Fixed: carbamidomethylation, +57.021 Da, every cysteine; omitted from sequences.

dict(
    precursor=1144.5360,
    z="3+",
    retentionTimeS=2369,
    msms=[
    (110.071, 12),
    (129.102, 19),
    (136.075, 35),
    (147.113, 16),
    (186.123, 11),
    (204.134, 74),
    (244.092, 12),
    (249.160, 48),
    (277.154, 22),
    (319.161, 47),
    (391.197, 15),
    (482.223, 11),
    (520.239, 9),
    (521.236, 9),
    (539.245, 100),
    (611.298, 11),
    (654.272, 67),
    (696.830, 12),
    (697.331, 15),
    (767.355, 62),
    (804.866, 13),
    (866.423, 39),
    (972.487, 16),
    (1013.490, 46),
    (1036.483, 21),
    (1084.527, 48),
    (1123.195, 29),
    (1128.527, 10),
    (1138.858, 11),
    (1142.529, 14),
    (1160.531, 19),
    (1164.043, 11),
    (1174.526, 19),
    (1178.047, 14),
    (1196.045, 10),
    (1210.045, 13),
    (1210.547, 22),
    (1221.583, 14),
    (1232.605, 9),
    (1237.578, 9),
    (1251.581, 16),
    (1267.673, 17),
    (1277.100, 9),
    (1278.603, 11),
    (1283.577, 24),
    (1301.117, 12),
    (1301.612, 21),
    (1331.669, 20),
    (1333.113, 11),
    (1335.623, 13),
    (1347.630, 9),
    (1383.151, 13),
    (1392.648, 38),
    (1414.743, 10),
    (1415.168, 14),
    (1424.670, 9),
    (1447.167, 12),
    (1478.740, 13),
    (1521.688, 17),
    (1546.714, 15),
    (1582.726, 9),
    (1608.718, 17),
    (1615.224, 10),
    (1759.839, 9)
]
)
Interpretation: LYNEM[Oxidation]AAARPVVFCGQSEGGGHAFVIDGYDGK (highly likely)
Calculated mass: 3430.5711 Da
Precursor error: +4.4 ppm
Explained intensity: 84%
Bonds covered: 25 of 31
Ions assigned: 110.071 Imm-H | 129.102 y1-H2O+ | 136.075 Imm-Y | 147.113 y1+ | 186.123 y2-H2O+ | 204.134 y2+ | 244.092 int NE | 249.160 a2+ | 277.154 b2+ | 319.161 y3+ | 391.197 b3+ | 482.223 y4+ | 520.239 b4+ | 521.236 y5-H2O+ | 539.245 y5+ | 611.298 y11++ | 654.272 y6+ | 696.830 y14++ | 697.331 y14++ isotope | 767.355 y7+ | 804.866 y16++ | 866.423 y8+ | 972.487 b9-CH4SO+ | 1013.490 y9+ | 1036.483 b9+ | 1084.527 y10+ | 1123.195 precursor-CH4SO+++ | 1138.858 precursor-NH3+++ | 1174.526 b22++ | 1210.045 b23++ | 1210.547 b23++ isotope | 1221.583 y11+ | 1232.605 b11+ | 1267.673 b12-CH4SO+ | 1278.603 y12+ | 1283.577 b24++ | 1331.669 b12+ | 1333.113 b25++ | 1335.623 y13+ | 1347.630 y26++ | 1383.151 y27++ | 1392.648 y14+ | 1414.743 b13-CH4SO+ | 1447.167 b27++ | 1478.740 b13+ | 1521.688 y15+ | 1608.718 y16+

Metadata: The sample was taken from Prevotella intermedia ATCC 25611 = DSM 20706. Recorded for this sample: strain: ATCC 25611. Proteolysis: trypsin. MS instrument: Orbitrap Fusion Lumos.